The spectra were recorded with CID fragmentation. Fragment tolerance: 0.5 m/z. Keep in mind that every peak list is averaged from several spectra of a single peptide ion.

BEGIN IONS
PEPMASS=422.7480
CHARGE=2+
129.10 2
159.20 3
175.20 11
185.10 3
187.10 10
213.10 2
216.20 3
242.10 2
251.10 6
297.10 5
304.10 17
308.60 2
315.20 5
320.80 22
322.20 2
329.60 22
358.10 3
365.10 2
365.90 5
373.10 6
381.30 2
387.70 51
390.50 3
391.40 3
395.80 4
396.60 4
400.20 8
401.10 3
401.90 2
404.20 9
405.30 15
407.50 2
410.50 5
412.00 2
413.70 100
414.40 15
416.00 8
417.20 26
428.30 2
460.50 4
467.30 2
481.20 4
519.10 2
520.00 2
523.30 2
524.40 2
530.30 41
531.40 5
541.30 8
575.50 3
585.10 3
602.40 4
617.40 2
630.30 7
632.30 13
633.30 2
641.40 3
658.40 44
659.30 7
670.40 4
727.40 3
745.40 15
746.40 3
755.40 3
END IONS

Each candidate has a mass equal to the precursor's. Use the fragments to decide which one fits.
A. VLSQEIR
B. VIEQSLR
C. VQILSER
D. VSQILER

D

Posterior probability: 0.99
Marked peaks:
413.70 → p-H2O++
658.40 → y5
530.30 → y4
417.20 → y3
320.80 → y5-H2O++
329.60 → y5++
304.10 → y2
745.40 → y6
175.20 → y1
187.10 → b2
541.30 → b5
400.20 → y3-NH3 or a4
659.30 → y5 isotope
297.10 → b3-H2O
531.40 → y4 isotope
315.20 → b3
670.40 → b6
746.40 → y6 isotope
727.40 → y6-H2O
641.40 → y5-NH3
428.30 → b4
523.30 → b5-H2O